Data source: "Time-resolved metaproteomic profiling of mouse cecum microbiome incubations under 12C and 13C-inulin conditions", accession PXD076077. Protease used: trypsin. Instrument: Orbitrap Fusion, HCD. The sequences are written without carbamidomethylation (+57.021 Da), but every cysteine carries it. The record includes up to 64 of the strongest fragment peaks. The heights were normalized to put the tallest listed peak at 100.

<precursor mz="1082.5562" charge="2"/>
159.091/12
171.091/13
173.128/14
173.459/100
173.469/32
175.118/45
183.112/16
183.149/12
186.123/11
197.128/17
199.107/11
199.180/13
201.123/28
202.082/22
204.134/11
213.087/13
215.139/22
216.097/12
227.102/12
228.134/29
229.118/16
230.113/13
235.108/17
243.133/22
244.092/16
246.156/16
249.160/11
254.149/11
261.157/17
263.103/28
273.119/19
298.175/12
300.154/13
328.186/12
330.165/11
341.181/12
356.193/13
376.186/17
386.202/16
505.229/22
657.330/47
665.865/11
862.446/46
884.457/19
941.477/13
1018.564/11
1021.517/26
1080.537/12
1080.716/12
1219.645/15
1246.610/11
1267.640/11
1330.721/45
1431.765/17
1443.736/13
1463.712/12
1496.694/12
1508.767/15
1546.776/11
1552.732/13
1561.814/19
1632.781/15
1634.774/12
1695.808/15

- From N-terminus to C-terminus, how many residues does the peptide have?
  It contains 20 residues.

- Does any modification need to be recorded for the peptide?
  No, none.

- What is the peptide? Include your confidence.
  {"DFLEVETPVLHNIPGGAEAR": "high, 99%"}

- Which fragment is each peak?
  175.12 y1; 235.11 a2; 246.16 y2; 263.10 b2; 298.18 internal TPV; 330.17 internal VET; 376.19 b3; 505.23 b4; 657.33 y7; 665.87 y13++; 884.46 y9; 1021.52 y10; 1330.72 y13; 1431.77 y14

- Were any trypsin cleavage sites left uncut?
  No.

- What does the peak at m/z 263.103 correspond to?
  m/z 263.103 is b2: the first 2 residues (DF), charge 1+.

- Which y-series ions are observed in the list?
  y1, y2, y7, y9, y10, y13 and y14.

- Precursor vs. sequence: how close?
  Theoretical m/z 1082.5553; mass error +0.8 ppm.